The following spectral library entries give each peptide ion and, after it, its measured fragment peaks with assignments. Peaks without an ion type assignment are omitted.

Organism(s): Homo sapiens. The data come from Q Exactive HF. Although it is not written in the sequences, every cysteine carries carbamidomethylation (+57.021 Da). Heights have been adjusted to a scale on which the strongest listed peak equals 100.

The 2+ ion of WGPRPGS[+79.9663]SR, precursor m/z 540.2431
112.0872,2 "imm(R-NH3)"
157.1085,1 "y1-H2O"
158.0924,1 "y1-NH3"
159.0917,5 "imm(W)"
175.1189,7 "y1"
262.1512,5 "y2"
369.7062,1 "y7-H3PO4++"
485.2472,6 "y5-H3PO4"
491.2545,100 "prec-H3PO4++"
497.2623,2 "b4"
720.3605,2 "b7-H3PO4"
807.3880,2 "b8-H3PO4"
Confidence: 0.95

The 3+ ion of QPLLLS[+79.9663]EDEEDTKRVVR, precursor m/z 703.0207
102.0558,14 "imm(E)"
175.1190,35 "y1"
208.1086,17 "b2-H2O"
379.7540,26 "y6++"
435.2618,12 "b4-NH3"
566.3106,24 "y9++"
623.8239,12 "y10++"
670.3516,11 "prec-H3PO4+++"
697.0144,10 "prec-H2O+++"
722.8563,52 "y12-H3PO4++"
779.3968,100 "y13-H3PO4++"
835.9384,20 "y14-H3PO4++"
892.4750,32 "y15-H3PO4++"
Confidence: 0.99

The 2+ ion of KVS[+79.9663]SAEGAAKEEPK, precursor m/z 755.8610
101.1076,3 "a1"
102.0554,3 "imm(E)"
129.1023,45 "y1-H2O"
147.1128,5 "y1"
226.1546,6 "y2-H2O"
228.1704,7 "b2"
244.1654,39 "y2"
297.1922,4 "b3-H3PO4"
355.1974,9 "y3-H2O"
455.2622,3 "b5-H3PO4"
502.2518,3 "y4"
584.3035,2 "b6-H3PO4"
585.2902,4 "b12-H3PO4++"
593.2884,4 "y12-H3PO4++"
593.7905,5 "y12-H3PO4++ M+1"
633.8188,4 "b13-H3PO4++"
642.8247,8 "y13-H3PO4++"
701.3832,3 "y6"
706.8732,100 "prec-H3PO4++"
712.3655,3 "b8-H3PO4"
783.3994,4 "b9-H3PO4"
829.4374,9 "y8"
958.4826,5 "y9"
1029.5084,4 "y10"
1116.5465,6 "y11"
1169.5798,19 "b12-H3PO4"
1185.5712,10 "y12-H3PO4"
1267.5624,3 "b12"
1284.6290,4 "y13-H3PO4"
1285.6355,5 "y13-H3PO4 M+1"
Confidence: 0.98

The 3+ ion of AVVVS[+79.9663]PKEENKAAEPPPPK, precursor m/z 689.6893
102.0555,16 "imm(E)"
129.1026,49 "y1-H2O"
143.1180,70 "a2"
171.1130,55 "b2"
195.1132,9 "int PP"
199.1080,22 "int EP-CO"
209.0924,7 "int EP-H2O"
226.1552,12 "y2-H2O"
227.1028,21 "int EP"
244.1658,28 "y2"
268.1661,8 "y5++"
270.1812,28 "b3"
323.2078,9 "y3-H2O"
341.2185,47 "y3"
438.2715,35 "y4"
535.3243,100 "y5"
617.8410,8 "b12-H3PO4++"
658.3248,21 "b12-NH3++"
658.8242,30 "b12-NH3++ M+1"
735.4026,20 "y7"
766.4117,28 "y14++"
800.9246,14 "y15-H3PO4++"
806.4425,34 "y8"
850.4623,28 "y16-H3PO4++"
899.9888,30 "y17-H3PO4++"
Confidence: 0.99